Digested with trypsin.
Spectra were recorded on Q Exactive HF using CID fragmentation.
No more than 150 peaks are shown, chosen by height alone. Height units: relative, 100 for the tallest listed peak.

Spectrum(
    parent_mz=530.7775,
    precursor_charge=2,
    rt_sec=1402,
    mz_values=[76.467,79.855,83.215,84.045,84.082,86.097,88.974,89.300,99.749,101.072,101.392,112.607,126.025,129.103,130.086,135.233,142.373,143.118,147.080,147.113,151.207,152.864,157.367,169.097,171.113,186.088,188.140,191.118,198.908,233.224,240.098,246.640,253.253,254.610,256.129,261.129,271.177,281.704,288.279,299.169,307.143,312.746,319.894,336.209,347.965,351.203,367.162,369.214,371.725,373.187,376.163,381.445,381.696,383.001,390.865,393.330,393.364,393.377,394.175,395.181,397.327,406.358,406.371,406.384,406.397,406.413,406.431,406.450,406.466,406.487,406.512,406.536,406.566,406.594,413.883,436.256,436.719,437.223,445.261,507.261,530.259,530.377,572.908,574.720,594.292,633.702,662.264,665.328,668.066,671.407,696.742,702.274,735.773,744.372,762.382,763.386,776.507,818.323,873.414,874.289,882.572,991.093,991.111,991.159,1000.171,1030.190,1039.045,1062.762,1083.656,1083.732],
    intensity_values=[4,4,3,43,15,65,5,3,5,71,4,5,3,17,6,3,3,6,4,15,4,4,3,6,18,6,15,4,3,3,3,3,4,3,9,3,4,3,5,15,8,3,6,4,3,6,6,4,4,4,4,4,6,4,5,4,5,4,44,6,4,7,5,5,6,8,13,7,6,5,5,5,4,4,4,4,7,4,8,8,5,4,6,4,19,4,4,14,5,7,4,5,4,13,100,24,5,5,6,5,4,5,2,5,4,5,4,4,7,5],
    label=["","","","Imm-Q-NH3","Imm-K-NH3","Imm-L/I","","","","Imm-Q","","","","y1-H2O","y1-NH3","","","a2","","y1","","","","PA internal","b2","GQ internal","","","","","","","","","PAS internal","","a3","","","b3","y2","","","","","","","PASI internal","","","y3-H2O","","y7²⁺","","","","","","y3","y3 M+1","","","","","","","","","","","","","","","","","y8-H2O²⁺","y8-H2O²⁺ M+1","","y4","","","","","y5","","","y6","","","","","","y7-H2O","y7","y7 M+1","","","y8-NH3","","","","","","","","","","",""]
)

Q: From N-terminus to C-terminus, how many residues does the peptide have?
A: Its length is 10 residues.

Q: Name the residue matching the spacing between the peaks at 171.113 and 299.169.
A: A residue mass of 128.059, that of glutamine (Q), matches the observed gap of 128.056.

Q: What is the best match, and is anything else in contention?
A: IGQPASISC(cam)K (0.99)

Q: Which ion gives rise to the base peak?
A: The ion at m/z 762.382 is y7, corresponding to the last 7 residues (PASISCK), charge 1+.